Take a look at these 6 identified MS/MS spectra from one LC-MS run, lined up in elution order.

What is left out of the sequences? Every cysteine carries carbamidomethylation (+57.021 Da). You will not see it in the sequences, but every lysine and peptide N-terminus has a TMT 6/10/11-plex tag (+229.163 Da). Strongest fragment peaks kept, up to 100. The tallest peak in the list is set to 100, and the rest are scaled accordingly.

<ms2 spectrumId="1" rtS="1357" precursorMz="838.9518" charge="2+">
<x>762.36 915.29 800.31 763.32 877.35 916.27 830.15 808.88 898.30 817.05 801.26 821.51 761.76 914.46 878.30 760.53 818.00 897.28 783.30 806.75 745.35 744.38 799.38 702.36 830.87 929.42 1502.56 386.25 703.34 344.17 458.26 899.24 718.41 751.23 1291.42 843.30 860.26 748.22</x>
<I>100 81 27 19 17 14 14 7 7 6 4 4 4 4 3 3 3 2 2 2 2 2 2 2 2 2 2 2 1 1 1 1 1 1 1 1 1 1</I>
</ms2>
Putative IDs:
* RQNGDDPLLTYR, probability 0.90
Assigned peaks: {"y6-H2O": 744.38, "y6-NH3": 745.35, "y6": 762.36, "y6 iso1": 763.32, "b5-NH3": 783.30, "b5": 800.31, "b5 iso1": 801.26, "parent-H2O 2+": 830.15, "y7": 877.35, "y7 iso1": 878.30, "b6-H2O": 897.28, "b6-NH3": 898.30, "b6-NH3 iso1": 899.24, "b6": 915.29, "b6 iso1": 916.27}

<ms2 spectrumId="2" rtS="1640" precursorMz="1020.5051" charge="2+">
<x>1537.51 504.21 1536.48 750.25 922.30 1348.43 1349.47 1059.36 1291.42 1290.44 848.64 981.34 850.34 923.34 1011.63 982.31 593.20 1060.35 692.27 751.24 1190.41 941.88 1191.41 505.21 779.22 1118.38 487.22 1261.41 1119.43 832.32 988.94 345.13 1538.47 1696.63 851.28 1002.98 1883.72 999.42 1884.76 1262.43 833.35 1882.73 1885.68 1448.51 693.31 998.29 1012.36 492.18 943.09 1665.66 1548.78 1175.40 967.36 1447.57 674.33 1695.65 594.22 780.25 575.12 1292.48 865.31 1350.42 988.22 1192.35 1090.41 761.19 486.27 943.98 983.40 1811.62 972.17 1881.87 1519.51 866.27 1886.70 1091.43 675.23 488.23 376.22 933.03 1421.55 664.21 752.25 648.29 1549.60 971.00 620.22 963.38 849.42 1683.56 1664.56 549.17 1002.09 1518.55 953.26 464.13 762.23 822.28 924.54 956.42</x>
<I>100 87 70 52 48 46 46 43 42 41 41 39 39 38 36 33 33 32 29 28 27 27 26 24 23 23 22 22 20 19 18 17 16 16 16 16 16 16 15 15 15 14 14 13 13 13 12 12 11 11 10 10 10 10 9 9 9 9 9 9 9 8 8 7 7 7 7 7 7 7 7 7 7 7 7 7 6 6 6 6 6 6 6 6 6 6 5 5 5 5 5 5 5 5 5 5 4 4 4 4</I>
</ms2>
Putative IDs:
* DFTVSAMHGDMDQK, probability 0.99
Assigned peaks: {"b1": 345.13, "y1": 376.22, "a2": 464.13, "y2-H2O": 486.27, "y2-NH3": 487.22, "y2-NH3 iso1": 488.23, "b2": 492.18, "y2": 504.21, "y2 iso1": 505.21, "b3-H2O": 575.12, "b3": 593.20, "b3 iso1": 594.22, "a4": 664.21, "b4-H2O": 674.33, "b4": 692.27, "b4 iso1": 693.31, "y4": 750.25, "b5-H2O": 761.19, "b5": 779.22, "b5 iso1": 780.25, "a6": 822.28, "b6-H2O": 832.32, "y13 2+": 848.64, "b6": 850.34, "b6 iso1": 851.28, "y5": 865.31, "y6": 922.30, "b7-H2O": 963.38, "b7": 981.34, "parent-H2O 2+": 1011.63, "parent-NH3 2+": 1012.36, "y7": 1059.36, "y7 iso1": 1060.35, "a8": 1090.41, "b8": 1118.38, "b8 iso1": 1119.43, "b9": 1175.40, "y8": 1190.41, "y8 iso1": 1191.41, "y9": 1261.41, "y9 iso1": 1262.43, "b10": 1290.44, "b10 iso1": 1291.42, "y10": 1348.43, "y10 iso1": 1349.47, "b11": 1421.55, "y11": 1447.57, "b12-H2O": 1518.55, "b12-NH3": 1519.51, "b12": 1536.48, "b13": 1664.56, "y13": 1695.65}

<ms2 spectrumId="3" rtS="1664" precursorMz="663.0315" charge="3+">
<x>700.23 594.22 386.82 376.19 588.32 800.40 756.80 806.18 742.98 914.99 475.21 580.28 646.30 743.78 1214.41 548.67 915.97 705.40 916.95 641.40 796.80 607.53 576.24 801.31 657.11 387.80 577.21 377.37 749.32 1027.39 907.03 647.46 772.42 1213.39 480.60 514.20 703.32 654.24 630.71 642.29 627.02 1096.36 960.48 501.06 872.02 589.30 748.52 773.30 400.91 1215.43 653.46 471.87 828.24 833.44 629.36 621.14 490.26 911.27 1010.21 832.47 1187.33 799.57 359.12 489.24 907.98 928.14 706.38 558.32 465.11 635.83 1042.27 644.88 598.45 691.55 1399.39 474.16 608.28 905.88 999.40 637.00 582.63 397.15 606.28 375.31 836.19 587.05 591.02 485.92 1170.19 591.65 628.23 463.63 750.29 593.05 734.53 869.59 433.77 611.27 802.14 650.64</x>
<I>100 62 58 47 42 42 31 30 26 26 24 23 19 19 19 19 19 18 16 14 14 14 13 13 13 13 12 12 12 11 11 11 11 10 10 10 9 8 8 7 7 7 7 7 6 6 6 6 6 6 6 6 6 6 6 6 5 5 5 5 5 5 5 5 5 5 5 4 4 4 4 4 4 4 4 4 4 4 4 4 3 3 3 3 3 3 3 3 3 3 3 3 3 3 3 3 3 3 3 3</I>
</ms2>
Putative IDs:
* ERYSYVCPDLVK, probability 0.99
Assigned peaks: {"y1": 376.19, "y1 iso1": 377.37, "y2": 475.21, "y6 2+": 480.60, "b6 2+": 514.20, "y3": 588.32, "y3 iso1": 589.30, "b7 2+": 594.22, "y9-H2O 2+": 646.30, "parent-H2O 3+": 657.11, "b9 2+": 700.23, "y4": 703.32, "b10 2+": 756.80, "y5": 800.40, "y5 iso1": 801.31, "b11 2+ or y11-H2O 2+": 806.18, "y6": 960.48, "b6": 1027.39}

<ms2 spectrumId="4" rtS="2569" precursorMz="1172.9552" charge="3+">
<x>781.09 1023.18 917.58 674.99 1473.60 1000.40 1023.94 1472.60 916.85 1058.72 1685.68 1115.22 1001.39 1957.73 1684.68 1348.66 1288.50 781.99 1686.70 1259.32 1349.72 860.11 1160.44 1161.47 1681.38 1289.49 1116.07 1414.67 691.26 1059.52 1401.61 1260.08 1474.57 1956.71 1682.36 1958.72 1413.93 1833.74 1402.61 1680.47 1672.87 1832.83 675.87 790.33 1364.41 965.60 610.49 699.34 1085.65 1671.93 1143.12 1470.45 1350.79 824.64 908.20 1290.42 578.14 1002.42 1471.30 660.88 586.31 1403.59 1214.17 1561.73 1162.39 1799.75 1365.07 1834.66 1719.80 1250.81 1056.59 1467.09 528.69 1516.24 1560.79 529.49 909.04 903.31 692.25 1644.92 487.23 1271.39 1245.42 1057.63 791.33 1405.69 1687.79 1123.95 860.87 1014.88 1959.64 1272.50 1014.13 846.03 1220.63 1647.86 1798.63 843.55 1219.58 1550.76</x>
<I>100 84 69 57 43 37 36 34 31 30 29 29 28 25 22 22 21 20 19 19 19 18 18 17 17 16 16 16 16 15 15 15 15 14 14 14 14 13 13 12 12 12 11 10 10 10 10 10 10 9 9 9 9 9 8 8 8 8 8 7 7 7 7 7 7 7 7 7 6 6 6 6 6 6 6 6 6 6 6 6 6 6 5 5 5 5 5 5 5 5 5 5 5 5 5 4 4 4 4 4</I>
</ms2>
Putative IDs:
* GSIVLKYEPDSANPDALQCPIVLCGWR, probability 0.99
Assigned peaks: {"b3": 487.23, "b6 2+": 528.69, "y4": 578.14, "b4": 586.31, "b7 2+": 610.49, "b8 2+": 674.99, "y5": 691.26, "y5 iso1": 692.25, "b5": 699.34, "b10 2+": 781.09, "y6": 790.33, "y6 iso1": 791.33, "b11 2+": 824.64, "b12 2+": 860.11, "y7": 903.31, "b13 2+": 916.85, "b14 2+": 965.60, "y8": 1000.40, "y8 iso1": 1001.39, "b15 2+": 1023.18, "b6": 1056.59, "b16 2+": 1058.72, "b17 2+": 1115.22, "y9": 1160.44, "b7": 1219.58, "b19 2+": 1259.32, "y10-NH3": 1271.39, "y10-NH3 iso1": 1272.50, "y10": 1288.50, "y10 iso1": 1289.49, "b8": 1348.66, "b8 iso1": 1349.72, "b21 2+": 1364.41, "y11": 1401.61, "y11 iso1": 1402.61, "b22 2+": 1413.93, "b23 2+": 1470.45, "y12": 1472.60, "b10": 1560.79, "b10 iso1": 1561.73, "b11": 1647.86, "b26 2+": 1671.93, "y14": 1684.68, "y15": 1798.63, "b13": 1832.83, "b13 iso1": 1833.74, "y17": 1956.71}

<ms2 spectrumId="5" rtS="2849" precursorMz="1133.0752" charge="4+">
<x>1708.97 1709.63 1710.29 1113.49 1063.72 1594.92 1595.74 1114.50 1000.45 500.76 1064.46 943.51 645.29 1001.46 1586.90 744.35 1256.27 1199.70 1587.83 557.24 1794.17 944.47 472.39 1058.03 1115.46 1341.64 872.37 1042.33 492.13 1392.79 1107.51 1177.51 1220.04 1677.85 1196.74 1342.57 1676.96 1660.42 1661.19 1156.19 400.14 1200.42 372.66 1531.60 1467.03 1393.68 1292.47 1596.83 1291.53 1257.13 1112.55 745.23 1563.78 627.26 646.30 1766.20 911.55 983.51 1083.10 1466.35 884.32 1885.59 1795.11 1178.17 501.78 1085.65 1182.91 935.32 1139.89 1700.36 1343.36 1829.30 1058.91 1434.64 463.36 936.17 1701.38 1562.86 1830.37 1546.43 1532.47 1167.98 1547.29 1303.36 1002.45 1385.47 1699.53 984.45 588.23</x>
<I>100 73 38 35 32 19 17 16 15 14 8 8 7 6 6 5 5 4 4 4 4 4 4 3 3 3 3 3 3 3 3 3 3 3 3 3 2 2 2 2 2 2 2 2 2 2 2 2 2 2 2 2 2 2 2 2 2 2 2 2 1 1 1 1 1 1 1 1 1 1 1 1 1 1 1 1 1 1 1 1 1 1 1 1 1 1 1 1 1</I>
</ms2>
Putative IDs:
* AVSTGVQAGIPMPCFTTALSFYDGYRHEM(ox)LPASLIQAQR, probability 0.98
Assigned peaks: {"b2": 400.14, "y9 2+": 492.13, "b9 2+": 500.76, "b10 2+": 557.24, "b5": 645.29, "b5 iso1": 646.30, "b6": 744.35, "b6 iso1": 745.23, "b7": 872.37, "b8": 943.51, "b8 iso1": 944.47, "b9": 1000.45, "b9 iso1": 1001.46, "y27 3+": 1063.72, "b10": 1113.49, "b10 iso1": 1114.50, "y19 2+": 1156.19, "y20 2+": 1199.70, "y32 3+": 1220.04, "b12": 1341.64, "b12 iso1": 1342.57, "y24 2+": 1392.79, "y27 2+": 1594.92, "y28 2+": 1660.42, "y29 2+": 1708.97}

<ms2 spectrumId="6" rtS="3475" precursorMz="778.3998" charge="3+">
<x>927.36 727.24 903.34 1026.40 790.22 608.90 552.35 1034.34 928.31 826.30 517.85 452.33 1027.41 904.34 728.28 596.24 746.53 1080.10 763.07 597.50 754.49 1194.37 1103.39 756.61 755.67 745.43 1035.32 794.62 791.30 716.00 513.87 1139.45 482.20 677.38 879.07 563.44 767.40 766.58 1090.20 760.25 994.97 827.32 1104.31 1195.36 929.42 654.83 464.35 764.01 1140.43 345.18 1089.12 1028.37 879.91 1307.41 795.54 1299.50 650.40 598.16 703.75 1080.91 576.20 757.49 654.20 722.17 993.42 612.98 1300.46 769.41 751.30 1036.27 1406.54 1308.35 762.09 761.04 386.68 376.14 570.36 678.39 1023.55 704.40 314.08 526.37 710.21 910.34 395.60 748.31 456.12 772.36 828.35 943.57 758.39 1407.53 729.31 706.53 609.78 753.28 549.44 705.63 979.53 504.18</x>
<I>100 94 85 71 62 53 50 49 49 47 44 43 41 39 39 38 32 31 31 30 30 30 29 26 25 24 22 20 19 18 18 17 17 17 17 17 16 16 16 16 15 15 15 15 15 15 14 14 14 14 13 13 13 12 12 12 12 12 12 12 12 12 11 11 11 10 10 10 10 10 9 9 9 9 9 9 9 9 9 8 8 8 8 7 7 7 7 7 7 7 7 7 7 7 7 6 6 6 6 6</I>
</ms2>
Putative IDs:
* ACDTLLMCIVTVMNHGLR, probability 0.99
Assigned peaks: {"y3": 345.18, "b5 2+": 395.60, "y8 2+": 464.35, "y4": 482.20, "y9 2+": 513.87, "y10 2+": 570.36, "b3": 576.20, "y5": 596.24, "y11 2+": 650.40, "b9 2+": 654.20, "b10 2+": 703.75, "y6-NH3": 710.21, "y12 2+": 716.00, "y6": 727.24, "y6 iso1": 728.28, "b11-H2O 2+": 745.43, "b11 2+": 754.49, "b5": 790.22, "b5 iso1": 791.30, "y7": 826.30, "y7 iso1": 827.32, "b6": 903.34, "b6 iso1": 904.34, "y8-NH3": 910.34, "y8": 927.36, "y8 iso1": 928.31, "b15 2+": 994.97, "b16 2+": 1023.55, "y9": 1026.40, "y9 iso1": 1027.41, "b7": 1034.34, "b7 iso1": 1035.32, "b17 2+": 1080.10, "y10": 1139.45, "y10 iso1": 1140.43, "b8": 1194.37, "b8 iso1": 1195.36, "y11": 1299.50, "y11 iso1": 1300.46, "b9": 1307.41, "b9 iso1": 1308.35, "b10": 1406.54, "b10 iso1": 1407.53}

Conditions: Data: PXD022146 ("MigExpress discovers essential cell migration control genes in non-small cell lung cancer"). Origin (species): Homo sapiens. Urea lysis, in-solution tryptic digestion, SepPAK cleanup, TMT10plex labelling, trimodal mixed-mode fractionation into 32 fractions; DDA multi-notch MS3 on Orbitrap Fusion Lumos, 1 h gradient per fraction. Sample conditions: material: cultured cells (cell lysate); medium: RPMI with 10% FBS. Digestion enzyme: trypsin. The measurements used Orbitrap Fusion Lumos as the mass spectrometer and CID for fragmentation. Low-resolution MS/MS; allow 0.5 m/z on fragment masses.